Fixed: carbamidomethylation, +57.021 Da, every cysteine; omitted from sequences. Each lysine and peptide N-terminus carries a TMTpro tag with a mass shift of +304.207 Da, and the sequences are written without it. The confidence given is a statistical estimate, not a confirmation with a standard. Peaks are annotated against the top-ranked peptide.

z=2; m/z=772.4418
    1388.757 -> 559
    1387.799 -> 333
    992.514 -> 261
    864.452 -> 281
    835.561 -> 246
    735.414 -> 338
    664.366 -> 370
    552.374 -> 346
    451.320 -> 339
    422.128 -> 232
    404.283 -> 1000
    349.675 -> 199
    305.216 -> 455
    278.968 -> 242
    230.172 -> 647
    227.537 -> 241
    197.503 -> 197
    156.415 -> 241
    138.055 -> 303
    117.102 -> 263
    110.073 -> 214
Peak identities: [(404.283, "b1"), (305.216, "intact tag"), (664.366, "b3"), (552.374, "y2"), (451.320, "y1"), (735.414, "b4"), (864.452, "b5"), (992.514, "b6")]
Candidates, best first: {"VMEAEQTK": 0.99}
Mods: only the fixed ones
Monoisotopic mass: 1542.8573 Da
Error: +7.6 ppm
Share of listed intensity explained: 46%
Cleavages seen: 6 of 7
Species: Mus musculus
Measured neutral mass: 1542.869 Da

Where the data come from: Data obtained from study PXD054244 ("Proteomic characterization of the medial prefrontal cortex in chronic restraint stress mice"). Species of origin: Mus musculus. Sample conditions: material: medial prefrontal cortex. Proteolysis was carried out with trypsin. The experiment used Orbitrap Fusion Lumos as its mass spectrometer.